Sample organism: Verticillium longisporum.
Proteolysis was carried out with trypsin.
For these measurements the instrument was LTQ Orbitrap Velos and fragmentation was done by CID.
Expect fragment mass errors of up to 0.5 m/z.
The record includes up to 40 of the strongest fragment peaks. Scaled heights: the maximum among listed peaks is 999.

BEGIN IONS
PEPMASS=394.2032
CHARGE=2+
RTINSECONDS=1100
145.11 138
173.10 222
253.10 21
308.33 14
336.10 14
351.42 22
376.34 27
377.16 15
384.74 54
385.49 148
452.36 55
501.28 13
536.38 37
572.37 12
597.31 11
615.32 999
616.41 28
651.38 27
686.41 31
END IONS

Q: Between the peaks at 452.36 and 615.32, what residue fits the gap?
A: The distance between the peaks is 162.96, which fits the residue mass of tyrosine (Y), 163.06.

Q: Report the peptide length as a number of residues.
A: 7 residues long.

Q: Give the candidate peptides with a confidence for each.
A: TAYTGFK
How sure: very high, 99%
Next best: none found

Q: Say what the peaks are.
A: 351.42 = y3+, 452.36 = y4+, 615.32 = y5+, 686.41 = y6+, 173.10 = b2+, 597.31 = y5-H2O+, 145.11 = a2+, 385.49 = p-H2O++, 616.41 = y5+ isotope

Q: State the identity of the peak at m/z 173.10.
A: Ion: b2+. m/z: 173.10. Corresponds to the first 2 residues (TA), charge 1+.

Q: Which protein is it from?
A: Putative FAD-linked oxidoreductase like protein (HYQ45_003388, A0A8I2ZWV1), residues 424 to 430; the same sequence is also encoded elsewhere (other genes: 3).